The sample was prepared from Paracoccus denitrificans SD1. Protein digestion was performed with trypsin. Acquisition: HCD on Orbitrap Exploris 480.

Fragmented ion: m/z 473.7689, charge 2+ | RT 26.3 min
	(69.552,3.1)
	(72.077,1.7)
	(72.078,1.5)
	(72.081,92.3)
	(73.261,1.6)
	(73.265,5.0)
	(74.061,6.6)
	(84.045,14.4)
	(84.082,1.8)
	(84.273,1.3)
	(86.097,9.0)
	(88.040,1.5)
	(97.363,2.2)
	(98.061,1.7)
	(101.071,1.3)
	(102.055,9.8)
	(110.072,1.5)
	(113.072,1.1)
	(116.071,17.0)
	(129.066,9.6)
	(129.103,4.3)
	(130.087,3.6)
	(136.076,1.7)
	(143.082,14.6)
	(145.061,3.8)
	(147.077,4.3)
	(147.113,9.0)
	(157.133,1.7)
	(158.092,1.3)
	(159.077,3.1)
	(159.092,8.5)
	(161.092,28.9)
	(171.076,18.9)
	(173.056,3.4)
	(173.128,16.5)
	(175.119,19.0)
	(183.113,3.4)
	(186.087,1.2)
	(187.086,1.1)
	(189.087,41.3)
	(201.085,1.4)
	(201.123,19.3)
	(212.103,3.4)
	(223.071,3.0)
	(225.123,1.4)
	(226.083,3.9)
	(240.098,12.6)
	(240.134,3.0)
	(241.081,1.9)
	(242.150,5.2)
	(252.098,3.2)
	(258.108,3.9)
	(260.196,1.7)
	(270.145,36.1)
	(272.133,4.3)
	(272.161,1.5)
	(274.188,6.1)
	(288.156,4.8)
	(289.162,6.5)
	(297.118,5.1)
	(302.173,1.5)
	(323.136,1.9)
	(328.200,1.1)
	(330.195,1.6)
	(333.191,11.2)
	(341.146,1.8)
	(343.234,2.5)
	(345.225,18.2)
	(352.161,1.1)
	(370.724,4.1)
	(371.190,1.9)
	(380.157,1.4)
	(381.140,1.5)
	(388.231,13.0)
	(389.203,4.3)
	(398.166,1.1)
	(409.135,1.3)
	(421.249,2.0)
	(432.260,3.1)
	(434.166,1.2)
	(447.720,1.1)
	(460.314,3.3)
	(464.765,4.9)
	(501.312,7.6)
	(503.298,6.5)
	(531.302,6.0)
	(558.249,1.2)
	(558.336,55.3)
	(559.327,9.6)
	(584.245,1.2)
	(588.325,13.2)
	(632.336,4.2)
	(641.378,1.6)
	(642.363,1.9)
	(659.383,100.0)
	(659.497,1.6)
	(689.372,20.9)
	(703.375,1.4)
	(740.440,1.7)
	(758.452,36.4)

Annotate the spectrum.
y1 +R 175.119; y2 +N 289.162; y3 +V 388.231; y4 +L 501.312; y5 +G 558.336; y6 +T 659.383; y6²⁺ 330.195; y7 +V 758.452; b2 +ST 189.087; b3 +V 288.156; b4 +T 389.203; y1-NH3 158.092; y2-NH3 272.133; y6-H2O 641.378; y6-NH3 642.363; y7-H2O 740.440; y7-H2O²⁺ 370.724; y8-H2O²⁺ 421.249; b2-H2O 171.076; b3-H2O 270.145; b4-H2O 371.190; a2 161.092; prec-H2O²⁺ 464.765; int. TG 159.077; int. TV-CO 173.128; int. TV-H2O 183.113; int. TV 201.123; int. TGL 272.161; int. TVT 302.173; Imm-V 72.081; Imm-T 74.061; Imm-L/I 86.097

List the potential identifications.
STVTGLVNR
Assignment confidence: very high
Other candidates: nothing close